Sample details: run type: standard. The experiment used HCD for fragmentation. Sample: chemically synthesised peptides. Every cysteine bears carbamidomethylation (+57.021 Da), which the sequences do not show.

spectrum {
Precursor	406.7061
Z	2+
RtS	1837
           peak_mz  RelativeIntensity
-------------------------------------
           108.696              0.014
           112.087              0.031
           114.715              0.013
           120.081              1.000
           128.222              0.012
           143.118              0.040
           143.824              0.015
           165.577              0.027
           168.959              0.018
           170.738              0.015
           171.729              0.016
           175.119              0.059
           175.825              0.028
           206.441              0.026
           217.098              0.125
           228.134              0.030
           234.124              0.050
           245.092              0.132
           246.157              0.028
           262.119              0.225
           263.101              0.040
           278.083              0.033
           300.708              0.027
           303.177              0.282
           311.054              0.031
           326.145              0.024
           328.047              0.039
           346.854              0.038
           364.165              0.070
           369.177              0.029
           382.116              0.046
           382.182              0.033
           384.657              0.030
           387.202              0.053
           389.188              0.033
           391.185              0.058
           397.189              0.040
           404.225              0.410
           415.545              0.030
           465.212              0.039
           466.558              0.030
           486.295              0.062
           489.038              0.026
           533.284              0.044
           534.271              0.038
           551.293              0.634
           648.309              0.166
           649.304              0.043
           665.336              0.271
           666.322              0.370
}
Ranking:
1. FNFTGAR 99%
Theoretical neutral mass: 811.3977 Da
Precursor error: -0.0 ppm
Bonds covered: 6 of 6
Neutral mass: 811.398 Da
Order not shown by the fragments: none
Ion assignments: {"112.087": "immonium R-NH3", "120.081": "immonium F", "175.119": "y1", "234.124": "a2", "245.092": "b2-NH3", "246.157": "y2", "262.119": "b2", "303.177": "y3", "387.202": "y4-NH3", "404.225": "y4", "533.284": "y5-H2O", "534.271": "y5-NH3", "551.293": "y5", "648.309": "y6-NH3", "665.336": "y6"}